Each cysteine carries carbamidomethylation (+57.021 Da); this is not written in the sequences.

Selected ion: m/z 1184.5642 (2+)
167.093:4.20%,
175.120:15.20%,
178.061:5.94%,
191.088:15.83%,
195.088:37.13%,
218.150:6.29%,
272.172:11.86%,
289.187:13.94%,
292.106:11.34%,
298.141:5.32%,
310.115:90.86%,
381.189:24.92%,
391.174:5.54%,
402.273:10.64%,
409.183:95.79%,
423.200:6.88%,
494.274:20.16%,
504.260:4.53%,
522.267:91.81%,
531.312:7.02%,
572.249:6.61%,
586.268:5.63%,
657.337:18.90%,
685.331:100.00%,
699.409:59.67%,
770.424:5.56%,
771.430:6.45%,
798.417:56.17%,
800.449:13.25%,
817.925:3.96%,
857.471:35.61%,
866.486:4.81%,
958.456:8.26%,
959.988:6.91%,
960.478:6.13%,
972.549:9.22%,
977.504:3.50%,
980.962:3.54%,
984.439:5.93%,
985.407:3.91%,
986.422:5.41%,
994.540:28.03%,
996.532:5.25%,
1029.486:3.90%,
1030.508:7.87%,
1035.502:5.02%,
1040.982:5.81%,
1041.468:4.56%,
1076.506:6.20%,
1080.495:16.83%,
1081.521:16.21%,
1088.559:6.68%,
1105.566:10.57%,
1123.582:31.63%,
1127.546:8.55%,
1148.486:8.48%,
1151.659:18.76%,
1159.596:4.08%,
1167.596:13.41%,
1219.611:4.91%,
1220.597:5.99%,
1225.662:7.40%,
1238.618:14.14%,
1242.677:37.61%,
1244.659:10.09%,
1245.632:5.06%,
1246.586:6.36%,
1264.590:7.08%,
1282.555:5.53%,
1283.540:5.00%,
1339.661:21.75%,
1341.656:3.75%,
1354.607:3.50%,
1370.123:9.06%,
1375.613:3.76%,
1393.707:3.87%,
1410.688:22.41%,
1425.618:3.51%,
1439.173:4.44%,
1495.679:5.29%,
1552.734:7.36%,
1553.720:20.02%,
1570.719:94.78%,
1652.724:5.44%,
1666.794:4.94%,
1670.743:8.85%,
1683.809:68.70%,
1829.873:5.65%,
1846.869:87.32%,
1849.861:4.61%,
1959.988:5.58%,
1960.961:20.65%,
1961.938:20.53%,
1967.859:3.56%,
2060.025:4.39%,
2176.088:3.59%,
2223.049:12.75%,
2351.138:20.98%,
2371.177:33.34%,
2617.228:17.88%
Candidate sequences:
#1 GHDVLYICATDEHGTPAELAAK, 99%
Modified residues: only the fixed ones
Chemical formula: C102H158N28O35S
Backbone bonds with an ion: 18 of 21
Protein: Methionine--tRNA ligase (metG, A0ABY3Z3T8)
Position in protein: 40-61
Fragment matches: 218.150 (y2), 289.187 (y3), 402.273 (y4), 531.312 (y5), 699.409 (y7), 800.449 (y8), 857.471 (y9), 994.540 (y10), 1123.582 (y11), 1238.618 (y12), 1339.661 (y13), 1410.688 (y14), 1570.719 (y15), 1683.809 (y16), 1846.869 (y17), 195.088 (b2), 310.115 (b3), 409.183 (b4), 522.267 (b5), 685.331 (b6), 798.417 (b7), 958.456 (b8), 1029.486 (b9), 977.504 (y10-17), 1105.566 (y11-18), 1220.597 (y12-18), 1666.794 (y16-17), 292.106 (b3-18), 391.174 (b4-18), 504.260 (b5-18), 167.093 (a2), 381.189 (a4), 494.274 (a5), 657.337 (a6), 770.424 (a7), 298.141 (int PAE)

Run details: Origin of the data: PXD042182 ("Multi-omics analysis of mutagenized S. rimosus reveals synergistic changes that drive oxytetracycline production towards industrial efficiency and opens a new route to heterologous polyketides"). Sample species: Streptomyces rimosus subsp. rimosus. Sample details: material: cells. The sample was digested using trypsin. Mass spectrometer used: Q Exactive HF. Fragment m/z values are singly charged equivalents where a charge could be assigned, and as recorded otherwise.